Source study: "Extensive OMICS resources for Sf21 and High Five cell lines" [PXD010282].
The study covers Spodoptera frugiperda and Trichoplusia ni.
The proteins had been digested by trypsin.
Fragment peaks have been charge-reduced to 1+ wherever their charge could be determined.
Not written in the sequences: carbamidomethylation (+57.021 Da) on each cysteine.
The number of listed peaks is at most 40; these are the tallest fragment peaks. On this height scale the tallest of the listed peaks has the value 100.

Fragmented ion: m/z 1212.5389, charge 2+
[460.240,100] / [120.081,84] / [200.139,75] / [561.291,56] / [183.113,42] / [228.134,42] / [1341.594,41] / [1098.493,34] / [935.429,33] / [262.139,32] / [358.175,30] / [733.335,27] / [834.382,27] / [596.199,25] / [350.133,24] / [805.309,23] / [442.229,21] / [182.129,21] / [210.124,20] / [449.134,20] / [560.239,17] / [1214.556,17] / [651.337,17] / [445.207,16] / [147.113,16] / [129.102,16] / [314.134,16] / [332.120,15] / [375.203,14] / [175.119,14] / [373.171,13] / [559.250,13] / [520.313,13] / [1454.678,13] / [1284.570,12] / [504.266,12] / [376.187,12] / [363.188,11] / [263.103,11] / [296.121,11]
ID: QVFSDMDFLGWYTTGDTPTDK - 0.99
Mods: none | Chemical formula: C109H154N24O37S | Theoretical neutral mass: 2423.0627 Da | Intensity explained: 79% | Bonds covered: 14 of 20 | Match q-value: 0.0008 | Protein match: COP9 signalosome complex subunit 6 (LOC118262675, A0A2H1WXD9) | Protein positions: 128-148 | Protein's organism: Spodoptera frugiperda | Order taken from the database: Q1-V2, S4-F8, G15-D16
Assignments: 147.113 = y(1) | 262.139 = y(2) | 363.188 = y(3) | 460.240 = y(4) | 561.291 = y(5) | 733.335 = y(7) | 834.382 = y(8) | 935.429 = y(9) | 1098.493 = y(10) | 1284.570 = y(11) | 1341.594 = y(12) | 1454.678 = y(13) | 228.134 = b(2) | 375.203 = b(3) | 129.102 = y(1)-18 | 442.229 = y(4)-18 | 210.124 = b(2)-18 | 358.175 = b(3)-17 | 445.207 = b(4)-17 | 559.250 = b(5)-18 | 560.239 = b(5)-17 | 200.139 = a(2) | 263.103 = internal DF | 314.134 = internal DTP | 350.133 = internal FSD | 376.187 = internal DFL | 449.134 = internal SDMD | 120.081 = F immonium